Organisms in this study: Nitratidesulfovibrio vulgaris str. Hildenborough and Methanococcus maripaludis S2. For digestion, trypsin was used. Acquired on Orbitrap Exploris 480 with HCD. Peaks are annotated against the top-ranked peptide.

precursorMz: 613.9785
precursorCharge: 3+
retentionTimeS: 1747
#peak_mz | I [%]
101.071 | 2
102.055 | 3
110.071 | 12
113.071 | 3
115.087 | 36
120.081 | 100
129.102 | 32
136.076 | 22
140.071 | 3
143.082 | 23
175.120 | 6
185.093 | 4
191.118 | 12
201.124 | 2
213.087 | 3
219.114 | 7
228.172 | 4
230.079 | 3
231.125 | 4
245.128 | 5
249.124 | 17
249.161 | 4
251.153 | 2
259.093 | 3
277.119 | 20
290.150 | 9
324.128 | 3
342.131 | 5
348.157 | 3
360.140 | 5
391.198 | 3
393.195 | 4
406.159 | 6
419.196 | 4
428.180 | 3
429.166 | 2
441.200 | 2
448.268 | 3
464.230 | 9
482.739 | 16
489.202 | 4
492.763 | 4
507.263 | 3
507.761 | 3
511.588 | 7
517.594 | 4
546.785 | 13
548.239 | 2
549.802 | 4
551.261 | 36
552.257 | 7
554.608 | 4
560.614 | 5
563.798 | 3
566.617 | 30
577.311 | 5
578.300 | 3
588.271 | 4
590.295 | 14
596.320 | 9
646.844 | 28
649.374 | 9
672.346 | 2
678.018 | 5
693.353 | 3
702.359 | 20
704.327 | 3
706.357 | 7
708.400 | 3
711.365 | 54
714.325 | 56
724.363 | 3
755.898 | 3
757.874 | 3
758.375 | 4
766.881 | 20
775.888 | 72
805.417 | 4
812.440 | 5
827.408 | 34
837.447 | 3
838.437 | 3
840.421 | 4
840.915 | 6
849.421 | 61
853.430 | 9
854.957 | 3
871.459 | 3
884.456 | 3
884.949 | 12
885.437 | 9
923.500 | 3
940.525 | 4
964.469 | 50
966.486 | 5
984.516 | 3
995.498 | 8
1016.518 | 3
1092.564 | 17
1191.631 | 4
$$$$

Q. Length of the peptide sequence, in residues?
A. 16 residues in total.

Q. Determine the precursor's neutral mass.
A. 1838.914 Da, which is the difference m/z − 1.00728 multiplied by 3.

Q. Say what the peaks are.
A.
y1+ 175.120
y3+ 393.195
y4+ 464.230
y5+ 551.261
y6+ 714.325
y7+ 827.408
y8+ 964.469
y8++ 482.739
y9+ 1092.564
y9++ 546.785
y10+ 1191.631
y10++ 596.320
y11++ 646.844
y12++ 711.365
y13++ 775.888
y13+++ 517.594
y14++ 849.421
y14+++ 566.617
y15+++ 590.295
b2+ 143.082
b3+ 290.150
b4+ 419.196
b5+ 548.239
b10++ 563.798
b13++ 724.363
y12-H2O++ 702.359
y13-H2O++ 766.881
y14-H2O++ 840.421
y14-NH3++ 840.915
b9-H2O+ 995.498
a2+ 115.087
a4+ 391.198
AF-CO internal 191.118
TV internal 201.124
AF internal 219.114
VK internal 228.172
FE-CO internal 249.124
HL internal 251.153
EE internal 259.093
FE internal 277.119
EET-H2O internal 342.131
AFE internal 348.157
EET internal 360.140
FEE internal 406.159
Imm-E 102.055
Imm-H 110.071
Imm-F 120.081
Imm-Y 136.076

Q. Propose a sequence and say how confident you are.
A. AAFEETVKHLYSASMR, 99%